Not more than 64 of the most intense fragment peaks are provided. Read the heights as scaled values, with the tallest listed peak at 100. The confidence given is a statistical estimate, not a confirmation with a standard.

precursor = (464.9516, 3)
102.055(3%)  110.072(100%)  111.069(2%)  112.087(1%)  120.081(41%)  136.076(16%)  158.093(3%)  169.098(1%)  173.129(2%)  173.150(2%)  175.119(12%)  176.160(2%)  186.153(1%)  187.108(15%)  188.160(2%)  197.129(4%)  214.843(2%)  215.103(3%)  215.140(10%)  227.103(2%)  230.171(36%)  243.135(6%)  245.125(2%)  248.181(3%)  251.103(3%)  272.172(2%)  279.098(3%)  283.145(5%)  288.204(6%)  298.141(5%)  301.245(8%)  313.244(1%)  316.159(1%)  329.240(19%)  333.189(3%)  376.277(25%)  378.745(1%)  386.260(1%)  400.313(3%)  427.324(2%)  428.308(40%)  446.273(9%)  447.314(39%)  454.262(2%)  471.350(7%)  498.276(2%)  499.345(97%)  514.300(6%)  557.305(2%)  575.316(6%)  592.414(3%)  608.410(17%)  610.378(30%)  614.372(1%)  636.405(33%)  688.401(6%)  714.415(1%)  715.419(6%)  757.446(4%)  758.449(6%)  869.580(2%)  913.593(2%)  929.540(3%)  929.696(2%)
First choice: [+229.1629]-VVAHFYAK[+229.1629]
Match probability: 0.99
Other possibilities: none
PTMs: a TMT 6/10/11-plex tag on the N-terminus and a TMT 6/10/11-plex tag on K8
Formula: C62[13C]8H107N13[15N]2O14
Calculated mass: 1391.8331 Da
Precursor mass error: -0.1 ppm
Matched intensity: 75%
Protein match: U8 snoRNA-decapping enzyme (NUDT16, Q96DE0)
Location: 106-113
Ion assignments:
376.277 → y1
447.314 → y2
610.378 → y3
757.446 → y4
329.240 → b1
428.308 → b2
499.345 → b3
636.405 → b4
301.245 → a1
400.313 → a2
471.350 → a3
608.410 → a4
110.072 → immonium H
120.081 → immonium F
136.076 → immonium Y
230.171 → tag ion

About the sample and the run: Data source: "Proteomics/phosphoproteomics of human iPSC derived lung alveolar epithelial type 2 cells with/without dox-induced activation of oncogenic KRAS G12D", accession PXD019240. Source species: Homo sapiens. Sample details: strain: iPSC line with NKX2-1 GFP and SFTPC tdTomato reporters; material: iPSC-derived alveolar epithelial type 2 cells; genotype: doxycycline-inducible KRAS G12D in AAVS1; extract: whole proteome; tmt mix: doxycycline vs vehicle. Peptides were generated by digestion with trypsin. MS used: Q Exactive HF-X. Charge deconvolution was applied to those fragments whose charge was readable.